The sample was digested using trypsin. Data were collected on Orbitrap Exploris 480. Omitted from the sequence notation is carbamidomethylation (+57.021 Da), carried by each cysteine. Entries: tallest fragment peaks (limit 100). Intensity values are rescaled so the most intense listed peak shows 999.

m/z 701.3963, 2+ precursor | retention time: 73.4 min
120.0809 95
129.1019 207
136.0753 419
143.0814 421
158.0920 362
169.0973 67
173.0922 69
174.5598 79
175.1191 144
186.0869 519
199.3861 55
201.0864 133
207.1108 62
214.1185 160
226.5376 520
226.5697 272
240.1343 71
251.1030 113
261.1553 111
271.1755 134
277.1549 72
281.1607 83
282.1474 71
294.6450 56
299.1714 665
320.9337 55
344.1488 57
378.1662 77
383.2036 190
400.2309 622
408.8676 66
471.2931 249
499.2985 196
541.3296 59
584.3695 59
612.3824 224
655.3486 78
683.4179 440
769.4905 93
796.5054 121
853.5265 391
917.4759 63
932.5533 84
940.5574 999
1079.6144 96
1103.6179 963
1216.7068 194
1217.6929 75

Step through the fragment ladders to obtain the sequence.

Given a precursor m/z of 701.3963 and a charge of 2+, the neutral mass equals 1400.778 Da.

Beginning at water plus a proton (19.018), read the y ions from the C-terminus:
y1 175.1191: +156.1013 = R
y(n) 400.2309: +225.1118 = a gap that may be P + Q (this step gives no order)
y(n) 499.2985: +99.0676 = V
y(n) 612.3824: +113.0839 = L/I
y(n) 683.4179: +71.0355 = A
y(n) 796.5054: +113.0875 = L/I
y(n) 853.5265: +57.0211 = G
y(n) 940.5574: +87.0309 = S
y(n) 1103.6179: +163.0605 = Y
y(n) 1216.7068: +113.0889 = L/I
From the final y ion to the whole peptide (MH+): 185.08 = a gap that may be A + N, or G + Q (this step gives no order)

b ladder as read from the N-terminus, with a proton (1.007) as the base:
b2 186.0869: +185.0796 = a gap that may be A + N, or G + Q (this step gives no order)
b3 299.1714: +113.0845 = L/I

The steps fix <185.0796>LYSGLALV<225.1118>R, where a mass stands for residues that they leave open. Mass does not tell L from I, so L stands for either.

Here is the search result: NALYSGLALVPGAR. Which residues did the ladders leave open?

185.0796 = NA (calculated 185.080)
225.1118 = PGA (calculated 225.111)
Calculated mass 1400.778 Da; observed 1400.778 Da.

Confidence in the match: 99%
Assignments: 175.1191 is y1, 400.2309 is y4, 499.2985 is y5, 612.3824 is y6, 683.4179 is y7, 796.5054 is y8, 853.5265 is y9, 940.5574 is y10, 1103.6179 is y11, 1216.7068 is y12, 186.0869 is b2, 299.1714 is b3, 383.2036 is y4-NH3, 281.1607 is b3-H2O, 282.1474 is b3-NH3, 158.0920 is a2, 271.1755 is a3, 251.1030 is int YS, 277.1549 is int LY, 136.0753 is imm Y